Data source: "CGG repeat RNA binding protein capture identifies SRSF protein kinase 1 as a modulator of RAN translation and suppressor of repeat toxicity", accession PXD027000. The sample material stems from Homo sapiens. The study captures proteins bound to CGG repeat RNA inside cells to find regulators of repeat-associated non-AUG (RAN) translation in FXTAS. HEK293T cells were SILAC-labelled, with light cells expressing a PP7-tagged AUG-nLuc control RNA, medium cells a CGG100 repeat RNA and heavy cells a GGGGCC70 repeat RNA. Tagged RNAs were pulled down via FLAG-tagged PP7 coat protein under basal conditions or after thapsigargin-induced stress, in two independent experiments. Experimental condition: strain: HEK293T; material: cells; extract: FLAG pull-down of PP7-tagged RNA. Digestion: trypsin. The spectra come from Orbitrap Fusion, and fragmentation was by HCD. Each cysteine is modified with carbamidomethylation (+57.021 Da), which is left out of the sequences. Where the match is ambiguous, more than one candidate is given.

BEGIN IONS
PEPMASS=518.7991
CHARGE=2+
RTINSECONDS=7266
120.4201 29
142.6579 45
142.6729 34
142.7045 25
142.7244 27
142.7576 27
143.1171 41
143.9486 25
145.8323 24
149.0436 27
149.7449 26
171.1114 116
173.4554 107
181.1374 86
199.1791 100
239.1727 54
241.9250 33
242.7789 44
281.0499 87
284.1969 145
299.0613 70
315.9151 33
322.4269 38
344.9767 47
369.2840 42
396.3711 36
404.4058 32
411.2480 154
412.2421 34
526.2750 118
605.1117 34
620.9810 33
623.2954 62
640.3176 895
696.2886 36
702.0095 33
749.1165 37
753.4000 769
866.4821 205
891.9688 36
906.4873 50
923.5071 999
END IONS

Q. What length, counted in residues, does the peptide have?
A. It contains 9 residues.

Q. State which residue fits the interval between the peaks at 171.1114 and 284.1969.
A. Between the peaks lies a gap of 113.0855, matching leucine or isoleucine (L/I), for which the residue mass is 113.0841.

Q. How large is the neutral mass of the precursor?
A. With 1.00728 as the proton mass, (m/z − 1.00728) × 2 = 1035.584 Da.

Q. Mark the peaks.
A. 923.5071 (y(8)); 640.3176 (y(5)); 753.4000 (y(6)); 866.4821 (y(7)); 411.2480 (y(3)); 284.1969 (b(3)); 526.2750 (y(4)); 171.1114 (b(2)); 181.1374 (y(1)); 623.2954 (y(5)-NH3); 906.4873 (y(8)-NH3); 143.1171 (a(2))

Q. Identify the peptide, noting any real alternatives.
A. IGLINDMVR(+6.02)
How sure: 0.99

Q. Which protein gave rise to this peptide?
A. Eukaryotic translation initiation factor 3 subunit A (EIF3A, Q14152), residues 368 to 376.

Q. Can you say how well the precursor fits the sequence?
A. The expected m/z is 518.7994, making the error -0.6 ppm.

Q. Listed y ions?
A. y1, y3, y4, y5, y6, y7 and y8.